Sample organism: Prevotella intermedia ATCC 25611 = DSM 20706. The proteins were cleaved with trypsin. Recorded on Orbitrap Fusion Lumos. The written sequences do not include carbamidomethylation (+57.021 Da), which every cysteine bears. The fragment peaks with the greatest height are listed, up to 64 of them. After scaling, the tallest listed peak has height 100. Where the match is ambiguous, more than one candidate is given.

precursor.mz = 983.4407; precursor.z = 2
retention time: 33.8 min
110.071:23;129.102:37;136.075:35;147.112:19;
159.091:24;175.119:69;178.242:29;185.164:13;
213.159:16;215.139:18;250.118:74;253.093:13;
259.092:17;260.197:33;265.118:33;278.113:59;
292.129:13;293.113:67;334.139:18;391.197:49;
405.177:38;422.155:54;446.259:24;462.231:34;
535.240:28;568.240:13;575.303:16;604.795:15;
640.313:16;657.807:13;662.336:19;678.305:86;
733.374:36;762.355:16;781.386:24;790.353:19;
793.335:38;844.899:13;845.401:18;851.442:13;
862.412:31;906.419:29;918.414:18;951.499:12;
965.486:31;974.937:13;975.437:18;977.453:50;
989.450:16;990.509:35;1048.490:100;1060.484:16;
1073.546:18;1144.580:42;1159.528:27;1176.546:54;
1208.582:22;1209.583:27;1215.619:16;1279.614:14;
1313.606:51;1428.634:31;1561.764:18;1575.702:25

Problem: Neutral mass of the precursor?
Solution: Result 1964.867 Da; calc: (m/z − 1.00728) × 2.

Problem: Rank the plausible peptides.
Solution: NYLFDHQAALDSEGTER
P(correct): 90%

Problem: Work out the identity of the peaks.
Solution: 1048.490 y10; 678.305 y6; 250.118 a2; 175.119 y1; 278.113 b2; 1176.546 y11; 1313.606 y12; 977.453 y9; 391.197 b3; 793.335 y7; 136.075 Y immonium; 462.231 y4; 1428.634 y13; 906.419 y8; 1159.528 y11-17; 1575.702 y14; 110.071 H immonium; 790.353 b6; 845.401 y15^2+i; 918.414 b7; 975.437 precursor-17^2+i; 762.355 a6; 1060.484 b9; 989.450 b8; 253.093 int DH; 844.899 y15^2; 974.937 precursor-17^2

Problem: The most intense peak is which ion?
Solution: mz=1048.490; ion=y10; description=the last 10 residues (AALDSEGTER), charge 1+

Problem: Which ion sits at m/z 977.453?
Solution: It is y9 at m/z 977.453: the last 9 residues (ALDSEGTER), charge 1+.

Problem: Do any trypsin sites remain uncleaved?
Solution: The peptide contains none.

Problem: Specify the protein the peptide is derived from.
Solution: Uncharacterized protein (CTM59_12680, A0A2M8TI87), residues 45 to 61 (not unique: other genes encoding it, 4).